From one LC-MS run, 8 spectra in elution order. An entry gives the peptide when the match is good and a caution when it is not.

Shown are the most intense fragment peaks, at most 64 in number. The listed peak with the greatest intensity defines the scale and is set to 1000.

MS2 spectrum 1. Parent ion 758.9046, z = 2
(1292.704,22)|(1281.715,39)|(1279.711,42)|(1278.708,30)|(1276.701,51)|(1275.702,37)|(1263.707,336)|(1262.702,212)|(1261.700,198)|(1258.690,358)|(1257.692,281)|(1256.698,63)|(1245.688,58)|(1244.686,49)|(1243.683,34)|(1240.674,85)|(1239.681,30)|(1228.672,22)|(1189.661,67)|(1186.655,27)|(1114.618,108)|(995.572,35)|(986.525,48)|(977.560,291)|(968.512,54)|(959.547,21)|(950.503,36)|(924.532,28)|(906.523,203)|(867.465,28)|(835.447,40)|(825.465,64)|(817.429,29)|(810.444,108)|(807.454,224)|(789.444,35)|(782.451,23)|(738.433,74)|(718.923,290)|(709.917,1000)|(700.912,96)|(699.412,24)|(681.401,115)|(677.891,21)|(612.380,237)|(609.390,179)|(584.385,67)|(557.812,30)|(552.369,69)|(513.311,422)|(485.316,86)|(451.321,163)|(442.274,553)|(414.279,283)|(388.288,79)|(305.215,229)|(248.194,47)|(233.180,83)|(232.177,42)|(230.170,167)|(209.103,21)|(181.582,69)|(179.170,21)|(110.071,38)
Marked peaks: 451.321 y1 +K[TMTpro], 552.369 y2 +T, 609.390 y3 +G, 738.433 y4 +E, 442.274 b1 +[TMTpro]-H, 513.311 b2 +A, 612.380 b3 +V, 807.454 y5-H3PO4, 906.523 y6-H3PO4, 977.560 y7-H3PO4, 681.401 b4-H3PO4, 810.444 b5-H3PO4, 867.465 b6-H3PO4, 968.512 b7-H3PO4, 414.279 a1, 485.316 a2, 584.385 a3, 709.917 prec-H3PO4^2, 110.071 immonium H, 305.215 cleaved tag
Rank 1: [TMTpro]-HAVS[Phospho]EGTK[TMTpro] [high]

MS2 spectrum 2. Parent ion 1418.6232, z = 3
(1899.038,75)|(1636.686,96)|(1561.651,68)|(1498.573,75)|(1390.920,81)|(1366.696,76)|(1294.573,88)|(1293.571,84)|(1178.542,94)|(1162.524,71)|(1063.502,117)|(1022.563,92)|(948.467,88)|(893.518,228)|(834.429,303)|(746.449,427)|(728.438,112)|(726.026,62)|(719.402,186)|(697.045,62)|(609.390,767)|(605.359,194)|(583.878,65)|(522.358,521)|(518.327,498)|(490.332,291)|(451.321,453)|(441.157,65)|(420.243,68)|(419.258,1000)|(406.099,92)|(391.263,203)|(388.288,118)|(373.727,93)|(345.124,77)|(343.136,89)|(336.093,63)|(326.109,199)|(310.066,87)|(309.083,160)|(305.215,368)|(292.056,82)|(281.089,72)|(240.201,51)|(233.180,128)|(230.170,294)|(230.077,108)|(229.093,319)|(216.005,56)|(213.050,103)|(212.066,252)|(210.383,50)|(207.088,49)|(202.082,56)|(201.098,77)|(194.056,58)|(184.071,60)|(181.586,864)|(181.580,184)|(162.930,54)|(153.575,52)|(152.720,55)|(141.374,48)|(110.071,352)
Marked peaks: 451.321 y1 +K[TMTpro], 522.358 y2 +A, 609.390 y3 +S, 746.449 y4 +H, 373.727 y4^2, 893.518 y5 +F, 1022.563 y6 +E, 419.258 b1 +[TMTpro]-N, 518.327 b2 +V, 605.359 b3 +S, 719.402 b4 +N, 834.429 b5 +D, 948.467 b6 +N, 1063.502 b7 +D, 728.438 y4-H2O, 391.263 a1, 490.332 a2, 184.071 internal SN-H2O, 201.098 internal NN-CO, 202.082 internal SN, 229.093 internal NN, 230.077 internal ND, 343.136 internal NNN, 110.071 immonium H, 305.215 cleaved tag
Rank 1: [TMTpro]-NVSNDNDNDNDNNNNDNNNNNNINNNEFHSAK[TMTpro] [fairly high]

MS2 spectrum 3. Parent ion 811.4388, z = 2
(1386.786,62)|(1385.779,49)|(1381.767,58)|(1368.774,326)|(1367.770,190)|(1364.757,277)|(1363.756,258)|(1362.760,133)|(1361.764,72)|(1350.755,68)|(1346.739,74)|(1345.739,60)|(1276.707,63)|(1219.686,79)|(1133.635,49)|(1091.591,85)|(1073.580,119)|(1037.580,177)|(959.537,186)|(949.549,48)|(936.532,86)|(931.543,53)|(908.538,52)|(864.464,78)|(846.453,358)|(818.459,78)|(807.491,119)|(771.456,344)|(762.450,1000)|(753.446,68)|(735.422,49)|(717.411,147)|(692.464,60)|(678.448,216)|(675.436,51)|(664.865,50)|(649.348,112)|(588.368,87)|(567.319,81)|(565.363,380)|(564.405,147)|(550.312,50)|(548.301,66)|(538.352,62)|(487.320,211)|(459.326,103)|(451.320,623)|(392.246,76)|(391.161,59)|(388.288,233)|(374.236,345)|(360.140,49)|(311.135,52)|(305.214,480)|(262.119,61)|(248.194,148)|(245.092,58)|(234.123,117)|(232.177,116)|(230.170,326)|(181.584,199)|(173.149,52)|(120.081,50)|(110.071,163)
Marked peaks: 451.320 y1 +K[TMTpro], 565.363 y2 +N, 678.448 y3 +I, 807.491 y4 +E, 936.532 y5 +E, 1037.580 y6 +T, 1133.635 y7-NH3, 567.319 y7-NH3^2, 487.320 b2-H3PO4, 588.368 b3-H3PO4, 717.411 b4-H3PO4, 846.453 b5-H3PO4, 959.537 b6-H3PO4, 1073.580 b7-H3PO4, 762.450 prec-H3PO4^2, 360.140 internal TEE, 305.214 cleaved tag
Rank 1: [TMTpro]-S[Phospho]ITEEINK[TMTpro] [fairly high]

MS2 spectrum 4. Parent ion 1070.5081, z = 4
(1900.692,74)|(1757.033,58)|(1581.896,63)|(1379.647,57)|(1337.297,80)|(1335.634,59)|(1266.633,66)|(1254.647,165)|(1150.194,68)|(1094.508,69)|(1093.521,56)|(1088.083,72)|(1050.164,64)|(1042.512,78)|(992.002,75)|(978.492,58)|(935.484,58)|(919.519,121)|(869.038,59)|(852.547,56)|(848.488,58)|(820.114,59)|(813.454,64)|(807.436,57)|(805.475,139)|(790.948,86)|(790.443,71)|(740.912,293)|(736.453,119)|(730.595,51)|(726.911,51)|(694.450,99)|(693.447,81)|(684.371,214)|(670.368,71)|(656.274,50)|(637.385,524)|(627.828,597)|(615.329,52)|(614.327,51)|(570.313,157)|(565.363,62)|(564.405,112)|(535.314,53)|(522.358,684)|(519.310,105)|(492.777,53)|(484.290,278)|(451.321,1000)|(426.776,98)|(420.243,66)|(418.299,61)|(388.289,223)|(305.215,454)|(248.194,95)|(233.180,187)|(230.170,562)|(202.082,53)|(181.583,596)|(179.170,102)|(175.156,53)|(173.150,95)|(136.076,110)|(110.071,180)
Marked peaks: 451.321 y1 +K[TMTpro], 522.358 y2 +A, 637.385 y3 +D, 736.453 y4 +V, 852.547 b2 +[TMTpro]-K[TMTpro]D, 426.776 b2^2, 484.290 b3^2 +D, 570.313 b5^2 +GD, 1254.647 b6 +D, 627.828 b6^2, 684.371 b7^2 +I, 740.912 b8^2 +L, 790.443 b9^2 +V, 805.475 y5-H3PO4, 919.519 y6-H3PO4, 305.215 cleaved tag, 790.948 b9^2 M+1
Rank 1: [TMTpro]-K[TMTpro]DDGDDILVSK[TMTpro]NDEDDDDDDDNS[Phospho]VDAK[TMTpro] [high]

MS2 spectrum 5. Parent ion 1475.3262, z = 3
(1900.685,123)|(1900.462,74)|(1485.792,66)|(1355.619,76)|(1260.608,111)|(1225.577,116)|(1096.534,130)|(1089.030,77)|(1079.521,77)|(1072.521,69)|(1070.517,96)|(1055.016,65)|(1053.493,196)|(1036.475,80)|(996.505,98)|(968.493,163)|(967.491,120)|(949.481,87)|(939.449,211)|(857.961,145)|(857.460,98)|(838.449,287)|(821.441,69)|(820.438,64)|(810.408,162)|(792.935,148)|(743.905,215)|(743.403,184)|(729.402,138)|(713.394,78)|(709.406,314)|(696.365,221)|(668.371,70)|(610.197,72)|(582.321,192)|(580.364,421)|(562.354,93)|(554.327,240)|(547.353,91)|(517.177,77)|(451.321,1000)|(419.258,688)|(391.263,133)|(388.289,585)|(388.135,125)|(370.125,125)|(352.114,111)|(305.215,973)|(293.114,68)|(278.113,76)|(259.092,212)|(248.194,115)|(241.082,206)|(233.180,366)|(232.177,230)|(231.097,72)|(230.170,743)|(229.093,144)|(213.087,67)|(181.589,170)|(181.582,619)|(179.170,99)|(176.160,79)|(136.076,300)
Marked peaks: 451.321 y1 +K[TMTpro], 580.364 y2 +E, 709.406 y3 +E, 838.449 y4 +E, 967.491 y5 +E, 1096.534 y6 +E, 1225.577 y7 +E, 419.258 b1 +[TMTpro]-N, 582.321 b2 +Y, 696.365 b3 +N, 810.408 b4 +N, 939.449 b5 +E, 1053.493 b6 +N, 1485.792 b7 +K[TMTpro], 743.403 b7^2, 792.935 b8^2 +V, 857.460 b9^2 +E, 996.505 b11^2 +YD, 562.354 y2-H2O, 820.438 y4-H2O, 949.481 y5-H2O, 1036.475 b6-NH3, 391.263 a1, 554.327 a2, 668.371 a3, 229.093 internal NN, 231.097 internal EE-CO, 241.082 internal EE-H2O, 259.092 internal EE, 278.113 internal YN, 293.114 internal EY, 370.125 internal EEE-H2O, 388.135 internal EEE, 517.177 internal EEEE, 547.353 internal NK[TMTpro], 136.076 immonium Y, 305.215 cleaved tag, 743.905 b7^2 M+1, 857.961 b9^2 M+1
Rank 1: [TMTpro]-NYNNENK[TMTpro]VEYDDS[Phospho]LNNYYEEEEEEEEK[TMTpro] [low]; else [TMTpro]-NYNNENK[TMTpro]VEYDDSLNNYY[Phospho]EEEEEEEEK[TMTpro] [very low]; else [TMTpro]-NYNNENK[TMTpro]VEYDDSLNNY[Phospho]YEEEEEEEEK[TMTpro] [very low]
These differ only in where the modification sits.

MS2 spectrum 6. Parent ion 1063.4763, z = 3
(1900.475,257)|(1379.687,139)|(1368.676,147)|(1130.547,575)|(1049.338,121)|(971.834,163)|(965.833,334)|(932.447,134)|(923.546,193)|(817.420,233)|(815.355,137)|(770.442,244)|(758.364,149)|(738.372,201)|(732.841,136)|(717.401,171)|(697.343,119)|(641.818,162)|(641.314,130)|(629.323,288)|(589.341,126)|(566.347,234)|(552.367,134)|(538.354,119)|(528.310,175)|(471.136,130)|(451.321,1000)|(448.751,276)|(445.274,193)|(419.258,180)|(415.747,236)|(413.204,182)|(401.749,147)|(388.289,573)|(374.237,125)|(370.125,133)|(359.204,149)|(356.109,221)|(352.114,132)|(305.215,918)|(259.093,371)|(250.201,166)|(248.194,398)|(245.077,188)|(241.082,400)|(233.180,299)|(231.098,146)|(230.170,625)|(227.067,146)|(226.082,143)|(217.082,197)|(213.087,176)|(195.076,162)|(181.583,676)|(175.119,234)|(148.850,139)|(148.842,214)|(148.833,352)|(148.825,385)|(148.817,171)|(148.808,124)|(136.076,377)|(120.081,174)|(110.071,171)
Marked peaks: 451.321 y1 +K[TMTpro], 566.347 y2 +D, 589.341 b2 +[TMTpro]-HF, 717.401 b3 +Q, 359.204 b3^2, 415.747 b4^2 +L, 110.071 immonium H, 120.081 immonium F, 136.076 immonium Y, 305.215 cleaved tag
Rank 1: [TMTpro]-HFQLY[Phospho]QC[Carbamidomethyl]ATLSEEDEEEEDK[TMTpro] [very low]; else [TMTpro]-HFQLYQC[Carbamidomethyl]ATLS[Phospho]EEDEEEEDK[TMTpro] [very low]; else [TMTpro]-HFQLYQC[Carbamidomethyl]AT[Phospho]LSEEDEEEEDK[TMTpro] [very low]
These differ only in where the modification sits.

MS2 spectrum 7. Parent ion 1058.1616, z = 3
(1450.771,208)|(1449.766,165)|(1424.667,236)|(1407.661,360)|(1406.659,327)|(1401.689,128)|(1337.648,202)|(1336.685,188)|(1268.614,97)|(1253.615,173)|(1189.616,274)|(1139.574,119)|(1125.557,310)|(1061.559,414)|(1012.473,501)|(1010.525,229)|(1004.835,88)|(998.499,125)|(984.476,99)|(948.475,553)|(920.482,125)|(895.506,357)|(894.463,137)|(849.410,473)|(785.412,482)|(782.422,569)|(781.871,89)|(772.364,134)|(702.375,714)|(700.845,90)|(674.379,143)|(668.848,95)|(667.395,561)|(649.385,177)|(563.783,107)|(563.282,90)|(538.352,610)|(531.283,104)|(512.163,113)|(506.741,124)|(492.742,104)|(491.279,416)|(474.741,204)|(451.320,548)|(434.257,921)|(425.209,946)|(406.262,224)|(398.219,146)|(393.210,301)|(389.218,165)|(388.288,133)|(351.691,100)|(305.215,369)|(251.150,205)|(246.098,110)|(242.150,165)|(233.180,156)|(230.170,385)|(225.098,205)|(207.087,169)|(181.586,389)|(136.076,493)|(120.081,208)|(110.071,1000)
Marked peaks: 451.320 y1 +K[TMTpro], 538.352 y2 +S, 667.395 y3 +E, 782.422 y4 +D, 895.506 y5 +I, 1010.525 y6 +D, 1139.574 y7 +E, 1268.614 y8 +E, 434.257 b1 +[TMTpro]-E, 491.279 b2 +G, 702.375 b4 +PN, 849.410 b5 +M[Oxidation], 1012.473 b6 +Y, 1125.557 b7 +I, 1253.615 b8 +Q, 649.385 y3-H2O, 1337.648 y9-H3PO4, 1424.667 y10-H3PO4, 785.412 b5-CH4SO, 948.475 b6-CH4SO, 1061.559 b7-CH4SO, 1189.616 b8-CH4SO, 1336.685 b9-CH4SO, 1449.766 b10-CH4SO, 406.262 a1, 674.379 a4, 984.476 a6, 207.087 internal HS-H2O, 225.098 internal HS, 242.150 internal IQ, 251.150 internal LH, 389.218 internal IQF, 398.219 internal FLH, 110.071 immonium H, 120.081 immonium F, 136.076 immonium Y, 305.215 cleaved tag, 1450.771 b10-CH4SO M+1
Rank 1: [TMTpro]-EGPNM[Oxidation]YIQFLHSS[Phospho]EEDIDESK[TMTpro] [fairly high]; else [TMTpro]-EGPNM[Oxidation]YIQFLHS[Phospho]SEEDIDESK[TMTpro] [very low]
These differ only in where the modification sits.

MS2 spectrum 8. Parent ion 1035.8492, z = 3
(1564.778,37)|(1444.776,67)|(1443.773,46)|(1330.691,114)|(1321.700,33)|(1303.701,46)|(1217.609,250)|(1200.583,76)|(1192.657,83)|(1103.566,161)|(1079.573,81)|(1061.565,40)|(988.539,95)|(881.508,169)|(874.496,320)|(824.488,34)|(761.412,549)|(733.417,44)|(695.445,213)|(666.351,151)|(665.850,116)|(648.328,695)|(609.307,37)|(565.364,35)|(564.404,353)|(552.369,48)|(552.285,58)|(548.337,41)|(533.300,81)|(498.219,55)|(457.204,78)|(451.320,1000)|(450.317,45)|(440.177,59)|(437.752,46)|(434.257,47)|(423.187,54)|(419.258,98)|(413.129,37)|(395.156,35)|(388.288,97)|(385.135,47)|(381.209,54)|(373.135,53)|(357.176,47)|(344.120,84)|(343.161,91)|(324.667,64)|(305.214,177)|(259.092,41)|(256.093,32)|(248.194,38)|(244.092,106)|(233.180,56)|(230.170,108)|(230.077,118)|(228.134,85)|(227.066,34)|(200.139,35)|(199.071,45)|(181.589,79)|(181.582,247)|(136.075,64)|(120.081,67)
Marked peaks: 451.320 y1 +K[TMTpro], 564.404 y2 +I, 695.445 y3 +M, 824.488 y4 +E, 881.508 y5 +G, 419.258 b1 +[TMTpro]-N, 533.300 b2 +N, 648.328 b3 +D, 761.412 b4 +I, 874.496 b5 +L, 988.539 b6 +N, 1103.566 b7 +D, 1217.609 b8 +N, 1330.691 b9 +I, 1443.773 b10 +L, 1079.573 y7-H3PO4, 1192.657 y8-H3PO4, 1321.700 y9-H3PO4, 1564.778 y11-H3PO4, 1200.583 b8-NH3, 733.417 a4, 200.139 internal LN-CO, 228.134 internal LN, 230.077 internal ND, 244.092 internal NE, 259.092 internal EE, 343.161 internal NDI, 344.120 internal NDN, 357.176 internal LNE, 373.135 internal NEE, 457.204 internal LNDN, 305.214 cleaved tag, 1444.776 b10 M+1
Rank 1: [TMTpro]-NNDILNDNILNEELS[Phospho]EGEMIK[TMTpro] [high]

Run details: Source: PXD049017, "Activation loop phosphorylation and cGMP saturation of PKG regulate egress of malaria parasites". Organism(s): Plasmodium falciparum 3D7. Sample details: strain: 3D7; material: schizonts; treatment: compound 2 for 2 h then washout for 15 min; extract: phosphopeptides (SMOAC TiO2 and Fe-NTA), high pH reversed-phase fraction; tmt mix: PKG-GFP control, pkg T695A and pkg T695E lines (rapamycin treated), 3 biological x 2 technical replicates; fraction: 4. Digested with trypsin. MS2 spectra: HCD, acquired on Orbitrap Eclipse.